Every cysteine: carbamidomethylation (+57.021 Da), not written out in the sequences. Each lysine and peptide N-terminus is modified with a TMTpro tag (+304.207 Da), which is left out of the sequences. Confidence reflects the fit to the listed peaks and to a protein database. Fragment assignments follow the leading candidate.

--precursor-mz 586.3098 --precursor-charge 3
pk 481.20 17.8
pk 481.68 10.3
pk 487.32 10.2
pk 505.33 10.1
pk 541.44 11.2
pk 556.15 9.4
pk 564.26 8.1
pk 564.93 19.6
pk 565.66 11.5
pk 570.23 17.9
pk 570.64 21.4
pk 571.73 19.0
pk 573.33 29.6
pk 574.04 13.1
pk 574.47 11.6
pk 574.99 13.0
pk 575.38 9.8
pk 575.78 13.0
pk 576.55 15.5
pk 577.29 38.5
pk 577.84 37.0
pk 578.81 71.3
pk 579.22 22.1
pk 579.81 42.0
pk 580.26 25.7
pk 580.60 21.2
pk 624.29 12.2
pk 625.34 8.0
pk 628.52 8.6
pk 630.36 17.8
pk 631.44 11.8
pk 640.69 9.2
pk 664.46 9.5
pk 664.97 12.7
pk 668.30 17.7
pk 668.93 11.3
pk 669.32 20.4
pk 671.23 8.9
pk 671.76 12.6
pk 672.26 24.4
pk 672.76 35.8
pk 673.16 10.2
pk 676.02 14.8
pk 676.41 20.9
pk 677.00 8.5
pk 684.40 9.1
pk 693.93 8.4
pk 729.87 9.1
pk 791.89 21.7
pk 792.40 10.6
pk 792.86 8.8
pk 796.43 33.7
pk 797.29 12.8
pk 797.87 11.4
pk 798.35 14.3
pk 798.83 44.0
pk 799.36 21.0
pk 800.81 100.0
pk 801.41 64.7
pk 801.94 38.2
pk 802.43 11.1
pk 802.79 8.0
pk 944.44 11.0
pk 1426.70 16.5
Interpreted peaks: 481.20 is y8++; 505.33 is b2; 668.30 is b3; 796.43 is b4; 1426.70 is b10; 791.89 is b11++; 672.26 is y5-H2O; 487.32 is b2-H2O; 797.29 is b4 isotope
Plausible peptides:
1. ISYQPSSTEERR: 90%
Calculated mass: 1755.9076 Da; Bonds covered: 5 of 11; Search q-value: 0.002; Stretches of unproven order: I1-S2, P5-E10

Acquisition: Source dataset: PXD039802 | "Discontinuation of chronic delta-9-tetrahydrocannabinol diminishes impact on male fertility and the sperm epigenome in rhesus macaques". The sample is from Macaca mulatta. Sample details: run type: fraction series; material: seminal fluid; mixed conditions: pre-THC, moderate THC, heavy THC and post-discontinuation samples plus pooled reference. Enzymatic digestion was performed using trypsin. The experiment used Orbitrap Fusion as its mass spectrometer. Low-resolution MS/MS; allow 0.5 m/z on fragment masses.